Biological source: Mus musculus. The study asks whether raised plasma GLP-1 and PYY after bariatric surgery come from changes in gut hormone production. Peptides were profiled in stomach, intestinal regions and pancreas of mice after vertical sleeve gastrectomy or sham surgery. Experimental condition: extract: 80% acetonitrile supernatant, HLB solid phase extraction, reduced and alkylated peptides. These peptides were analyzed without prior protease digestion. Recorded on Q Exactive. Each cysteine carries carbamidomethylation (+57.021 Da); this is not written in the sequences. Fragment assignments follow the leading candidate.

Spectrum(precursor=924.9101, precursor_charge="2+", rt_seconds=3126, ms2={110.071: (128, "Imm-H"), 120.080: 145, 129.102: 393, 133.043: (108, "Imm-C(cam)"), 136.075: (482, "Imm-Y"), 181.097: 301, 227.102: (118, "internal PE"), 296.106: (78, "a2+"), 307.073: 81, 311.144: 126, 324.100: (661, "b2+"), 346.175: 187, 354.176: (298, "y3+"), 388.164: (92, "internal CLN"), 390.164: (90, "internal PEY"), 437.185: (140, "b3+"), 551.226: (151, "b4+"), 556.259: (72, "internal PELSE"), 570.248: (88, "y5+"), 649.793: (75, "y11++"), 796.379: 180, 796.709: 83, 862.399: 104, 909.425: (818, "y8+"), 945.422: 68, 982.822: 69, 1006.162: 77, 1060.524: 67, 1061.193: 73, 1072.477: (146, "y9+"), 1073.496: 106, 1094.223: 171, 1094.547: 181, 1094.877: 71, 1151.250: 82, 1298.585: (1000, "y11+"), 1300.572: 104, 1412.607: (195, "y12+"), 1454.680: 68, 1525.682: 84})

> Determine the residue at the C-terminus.
Histidine (H)

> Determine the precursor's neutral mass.
1847.806 Da. Working: subtract the proton mass 1.00728 from the m/z, then multiply by 2.

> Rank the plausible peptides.
#1 YCLNPEYPELSEPTH, probability 0.99

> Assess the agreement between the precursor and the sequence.
+1.1 ppm, based on a calculated m/z of 924.9091.

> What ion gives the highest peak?
m/z 1298.585 is due to y11+, that is, the last 11 residues (PEYPELSEPTH), charge 1+.